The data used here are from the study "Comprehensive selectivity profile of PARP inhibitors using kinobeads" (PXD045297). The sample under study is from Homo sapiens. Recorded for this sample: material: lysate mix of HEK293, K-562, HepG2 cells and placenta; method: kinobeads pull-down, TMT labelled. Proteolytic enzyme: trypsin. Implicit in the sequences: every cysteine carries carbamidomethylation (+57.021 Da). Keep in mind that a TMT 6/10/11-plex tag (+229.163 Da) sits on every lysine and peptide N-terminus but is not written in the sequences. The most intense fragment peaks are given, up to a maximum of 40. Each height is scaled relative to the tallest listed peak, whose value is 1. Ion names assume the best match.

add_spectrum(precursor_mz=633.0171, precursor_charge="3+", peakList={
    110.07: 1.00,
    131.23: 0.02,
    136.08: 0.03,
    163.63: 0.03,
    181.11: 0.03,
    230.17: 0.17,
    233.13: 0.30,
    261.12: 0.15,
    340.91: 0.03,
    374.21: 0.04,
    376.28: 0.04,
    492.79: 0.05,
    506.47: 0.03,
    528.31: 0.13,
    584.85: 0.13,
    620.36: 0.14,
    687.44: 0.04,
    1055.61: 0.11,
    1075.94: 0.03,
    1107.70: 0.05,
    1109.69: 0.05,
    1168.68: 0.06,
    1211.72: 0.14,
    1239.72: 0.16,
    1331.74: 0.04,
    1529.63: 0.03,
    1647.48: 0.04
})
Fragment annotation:
b6^2	492.79
b7	1055.61
b7^2	528.31
b8	1168.68
b8^2	584.85
b9	1239.72
b9^2	620.36
internal PY-CO	233.13
internal PY	261.12
internal PYL	374.21
imm. H	110.07
imm. Y	136.08
intact tag	230.17
Putative peptide: RIEVEQALAHPYLE - uncertain
Precursor neutral mass: 1896.029 Da